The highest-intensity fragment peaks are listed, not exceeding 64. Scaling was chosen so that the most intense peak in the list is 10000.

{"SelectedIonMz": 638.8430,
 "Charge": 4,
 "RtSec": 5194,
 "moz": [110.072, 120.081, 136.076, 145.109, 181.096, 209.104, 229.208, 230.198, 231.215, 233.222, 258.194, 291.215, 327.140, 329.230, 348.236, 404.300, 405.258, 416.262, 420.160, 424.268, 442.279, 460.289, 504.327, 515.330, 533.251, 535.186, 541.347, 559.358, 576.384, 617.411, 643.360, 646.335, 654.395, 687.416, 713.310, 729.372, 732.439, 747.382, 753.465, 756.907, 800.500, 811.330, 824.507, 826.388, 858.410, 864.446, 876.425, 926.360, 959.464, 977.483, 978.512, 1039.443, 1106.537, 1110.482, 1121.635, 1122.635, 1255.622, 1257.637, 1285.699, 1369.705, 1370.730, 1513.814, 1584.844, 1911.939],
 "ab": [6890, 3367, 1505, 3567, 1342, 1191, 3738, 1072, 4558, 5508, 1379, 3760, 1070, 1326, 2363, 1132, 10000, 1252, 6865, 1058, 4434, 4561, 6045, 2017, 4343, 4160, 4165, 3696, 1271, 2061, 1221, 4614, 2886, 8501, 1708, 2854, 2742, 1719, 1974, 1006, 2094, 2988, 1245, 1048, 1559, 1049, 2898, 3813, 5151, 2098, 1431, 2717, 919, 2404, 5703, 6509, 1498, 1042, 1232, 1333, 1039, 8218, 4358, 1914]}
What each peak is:
| m/z | ion |
|---|---|
| 291.215 | y1 +K[iTRAQ4plex] |
| 348.236 | y2 +G |
| 405.258 | y3 +G |
| 504.327 | y4 +V |
| 617.411 | y5 +I |
| 533.251 | b3 +[iTRAQ4plex]-MQE |
| 646.335 | b4 +L |
| 747.382 | b5 +T |
| 876.425 | b6 +E |
| 800.500 | y7-NH3 |
| 729.372 | b5-H2O |
| 858.410 | b6-H2O |
| 959.464 | b7-H2O |
| 1106.537 | b8-H2O |
| 120.081 | F immonium |
| 145.109 | whole tag |
Assignment: [iTRAQ4plex]-MQELTETFQIDGTPTVIVGGK[iTRAQ4plex] (near certain)
Elemental formula: C107[13C]6H186N26[15N]2O36S
Calculated monoisotopic mass: 2551.3447 Da
Error: -0.7 ppm
Explained intensity: 30%
Cleavages seen: 9 of 20
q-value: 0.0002

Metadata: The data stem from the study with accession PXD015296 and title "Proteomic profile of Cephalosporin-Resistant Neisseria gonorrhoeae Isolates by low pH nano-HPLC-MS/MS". The sample was sourced from Neisseria gonorrhoeae. The study compares the whole-cell proteomes of three extended-spectrum cephalosporin-resistant Neisseria gonorrhoeae clinical isolates with the susceptible reference strain ATCC 49226 to explore resistance mechanisms. All four strains were labelled with iTRAQ 4plex, mixed, and fractionated by high-pH reversed-phase chromatography before low-pH nano-LC-MS/MS. The sample: material: cells; medium: GC agar; time: 20 h growth; extract: whole-cell lysate, tryptic peptides; itraq channels: reference strain ATCC 49226 (114) and three cephalosporin-resistant clinical isolates (115, 116, 117). Proteolysis was carried out with trypsin. Acquisition instrument: Q Exactive.